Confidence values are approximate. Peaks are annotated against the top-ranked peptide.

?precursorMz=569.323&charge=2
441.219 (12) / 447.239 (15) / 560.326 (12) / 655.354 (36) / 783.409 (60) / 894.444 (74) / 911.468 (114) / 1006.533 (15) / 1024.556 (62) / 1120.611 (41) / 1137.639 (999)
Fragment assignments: {"441.219": "y3 +EHR", "655.354": "y4 +K[hydroxyisobutyryl]", "783.409": "y5 +Q", "911.468": "y6 +Q", "1024.556": "y7 +L", "894.444": "y6-17", "1006.533": "y7-18", "1137.639": "precursor"}
Candidates, best first: {"LLQQK[hydroxyisobutyryl]EHR": 0.90}
Molecular formula: C49H84N16O15; Calculated mass: 1136.6302 Da; Cleavages seen: 5 of 7; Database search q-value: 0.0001; Protein: Interferon-induced 35 kDa protein homolog (Ifi35, Q9D8C4); Residues: 94-101; Taxon: Mus musculus; Precursor neutral mass: 1136.631 Da; Order not shown by the fragments: E6-R8

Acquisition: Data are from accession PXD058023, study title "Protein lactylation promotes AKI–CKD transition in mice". Taxonomy: Mus musculus. The sample: material: kidney. The protease here was trypsin. Instrument of acquisition: timsTOF Pro. Fragments with a clear isotope pattern were recalculated as singly charged ions.